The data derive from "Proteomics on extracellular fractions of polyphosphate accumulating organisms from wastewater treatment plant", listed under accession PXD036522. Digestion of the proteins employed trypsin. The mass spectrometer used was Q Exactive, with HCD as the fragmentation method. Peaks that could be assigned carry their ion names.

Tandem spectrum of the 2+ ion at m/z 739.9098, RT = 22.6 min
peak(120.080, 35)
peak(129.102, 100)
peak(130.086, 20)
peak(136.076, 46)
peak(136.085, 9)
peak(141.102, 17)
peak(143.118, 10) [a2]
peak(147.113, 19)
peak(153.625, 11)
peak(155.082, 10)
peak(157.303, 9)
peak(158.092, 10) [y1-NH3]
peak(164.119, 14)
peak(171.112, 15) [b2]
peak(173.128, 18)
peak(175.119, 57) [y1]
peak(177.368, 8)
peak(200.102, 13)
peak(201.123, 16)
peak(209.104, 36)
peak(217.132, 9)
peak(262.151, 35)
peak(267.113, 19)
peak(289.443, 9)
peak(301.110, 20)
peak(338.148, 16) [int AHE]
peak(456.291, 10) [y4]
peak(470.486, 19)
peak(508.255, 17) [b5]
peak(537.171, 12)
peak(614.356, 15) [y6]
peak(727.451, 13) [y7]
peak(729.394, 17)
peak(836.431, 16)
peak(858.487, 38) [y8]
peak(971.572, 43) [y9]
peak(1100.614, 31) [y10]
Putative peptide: VAAHEIMIGTPAIR
Confidence: 99%
Lower-ranked matches: none in contention
Molecular formula: C65H111N19O18S; Calculated monoisotopic mass: 1477.8075 Da; Order not shown by the fragments: V1-A2, A3-H4, G9-T10, P11-I13